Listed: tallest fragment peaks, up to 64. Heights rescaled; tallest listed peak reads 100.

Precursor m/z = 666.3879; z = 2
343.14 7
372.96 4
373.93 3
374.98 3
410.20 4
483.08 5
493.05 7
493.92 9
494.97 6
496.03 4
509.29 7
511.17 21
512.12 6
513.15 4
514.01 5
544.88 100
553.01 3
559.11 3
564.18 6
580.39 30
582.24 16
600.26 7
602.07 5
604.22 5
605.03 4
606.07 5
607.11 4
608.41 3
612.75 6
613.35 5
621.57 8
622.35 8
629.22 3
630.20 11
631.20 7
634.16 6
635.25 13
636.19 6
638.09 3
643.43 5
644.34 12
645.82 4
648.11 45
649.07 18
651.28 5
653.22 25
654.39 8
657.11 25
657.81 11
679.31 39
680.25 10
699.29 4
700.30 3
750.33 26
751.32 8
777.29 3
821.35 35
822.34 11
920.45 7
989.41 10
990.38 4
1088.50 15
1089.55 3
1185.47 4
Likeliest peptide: TAAPAVAAPAPAPVK (very strong)
Elemental formula: C61H102N16O17
Precursor mass error: +0.3 ppm
Matched intensity: 59%
Protein: Maltose operon periplasmic protein (malM, P03841)
Position in protein: 236-250
Fragment ions: y12++ at 544.88, y7 at 679.31, y9 at 821.35, y13++ at 580.39, y8 or b9 at 750.33, p-H2O++ at 657.11, b8 at 653.22, y5 or b6 at 511.17, y6 or b7 at 582.24, y12 at 1088.50, b8-H2O at 635.25, y9 isotope at 822.34, y7 isotope at 680.25, b12 at 989.41, b8 isotope at 654.39, y10 at 920.45, y3 at 343.14, b8-H2O isotope at 636.19, b12 isotope at 990.38, b14 at 1185.47, y12 isotope at 1089.55

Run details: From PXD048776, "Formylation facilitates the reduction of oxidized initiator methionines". The analysed material came from Escherichia coli. Proteolysis was carried out with trypsin. Fragmentation was carried out by CID. MS2 resolution: low (0.5 m/z tolerance).